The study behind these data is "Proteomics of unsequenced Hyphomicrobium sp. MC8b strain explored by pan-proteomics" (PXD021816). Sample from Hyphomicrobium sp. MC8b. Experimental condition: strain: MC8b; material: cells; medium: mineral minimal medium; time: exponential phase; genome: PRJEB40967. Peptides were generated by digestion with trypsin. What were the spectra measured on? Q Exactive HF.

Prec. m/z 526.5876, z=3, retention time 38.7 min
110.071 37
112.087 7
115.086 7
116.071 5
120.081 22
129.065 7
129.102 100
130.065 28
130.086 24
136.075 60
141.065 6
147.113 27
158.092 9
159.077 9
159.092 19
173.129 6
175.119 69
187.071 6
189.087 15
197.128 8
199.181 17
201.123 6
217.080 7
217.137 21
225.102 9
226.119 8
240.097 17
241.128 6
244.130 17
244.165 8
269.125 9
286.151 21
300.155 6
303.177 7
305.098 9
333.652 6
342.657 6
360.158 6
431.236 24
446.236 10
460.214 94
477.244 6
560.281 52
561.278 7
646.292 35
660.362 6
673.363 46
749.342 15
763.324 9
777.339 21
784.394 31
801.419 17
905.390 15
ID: TRSDWMQIEQQR
How sure: confident
Lower-ranked matches: none in contention
Molecular formula: C65H104N22O22S; Share of listed intensity explained: 47%; Backbone bonds with an ion: 8 of 11; Order not shown by the fragments: T1-D4
Fragment assignments: 112.087 imm(R-NH3), 158.092 y1-NH3, 159.092 imm(W), 175.119 y1, 241.128 b2-NH3, 286.151 y2-NH3, 303.177 y2, 431.236 y3, 460.214 b4, 560.281 y4, 646.292 b5, 673.363 y5, 749.342 a6, 777.339 b6, 784.394 y6-NH3, 801.419 y6, 905.390 b7